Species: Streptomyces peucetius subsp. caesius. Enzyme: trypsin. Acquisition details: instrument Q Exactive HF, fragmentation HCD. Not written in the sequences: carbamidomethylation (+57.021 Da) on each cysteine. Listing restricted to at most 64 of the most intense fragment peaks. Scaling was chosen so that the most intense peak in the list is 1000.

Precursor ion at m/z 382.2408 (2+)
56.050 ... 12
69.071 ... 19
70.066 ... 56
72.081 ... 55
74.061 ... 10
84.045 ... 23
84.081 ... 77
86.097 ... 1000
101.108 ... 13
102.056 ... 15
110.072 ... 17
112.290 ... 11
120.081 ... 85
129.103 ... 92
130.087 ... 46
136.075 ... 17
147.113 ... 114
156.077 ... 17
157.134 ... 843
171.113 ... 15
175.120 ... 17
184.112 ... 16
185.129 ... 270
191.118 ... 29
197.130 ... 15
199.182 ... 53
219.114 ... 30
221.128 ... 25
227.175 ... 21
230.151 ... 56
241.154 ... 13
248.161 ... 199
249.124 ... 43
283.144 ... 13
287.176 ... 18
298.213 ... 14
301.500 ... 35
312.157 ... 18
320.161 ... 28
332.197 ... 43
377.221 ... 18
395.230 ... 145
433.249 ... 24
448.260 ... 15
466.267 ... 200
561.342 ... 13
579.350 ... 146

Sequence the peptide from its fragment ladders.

With a charge of 2+, the precursor at m/z 382.2408 amounts to 762.467 Da as a neutral molecule.

Take water plus a proton (19.018) as the start and read the y series from the C-terminus:
y1 147.113: +128.095 = K
y2 248.161: +101.048 = T
y3 395.230: +147.069 = F
y4 466.267: +71.037 = A
y5 579.350: +113.083 = L/I
The whole peptide (MH+) lies 184.12 above the last y ion, matching possibly A + L/I (order not shown)

For the b series, read from the N-terminus and start from a proton (1.007):
b2 185.129: +184.122 = possibly A + L/I (order not shown)
b3 298.213: +113.084 = L/I

Together the steps give [gap 184.122]LAFTK, with each open stretch written as its mass. Each L may be isoleucine.

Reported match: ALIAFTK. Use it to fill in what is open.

AL accounts for the 184.122 gap (calc. 184.121).
The peptide's calculated mass is 762.464 Da.

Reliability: secure
Fragment ions:
147.11 → y1
248.16 → y2
395.23 → y3
466.27 → y4
579.35 → y5
185.13 → b2
298.21 → b3
129.10 → y1-H2O
130.09 → y1-NH3
230.15 → y2-H2O
377.22 → y3-H2O
448.26 → y4-H2O
561.34 → y5-H2O
157.13 → a2
191.12 → internal AF-CO
199.18 → internal LI-CO
219.11 → internal AF
221.13 → internal FT-CO
227.18 → internal LI
249.12 → internal FT
320.16 → internal AFT
332.20 → internal IAF
433.25 → internal IAFT
74.06 → immonium T
84.08 → immonium K-NH3
86.10 → immonium L/I
101.11 → immonium K
120.08 → immonium F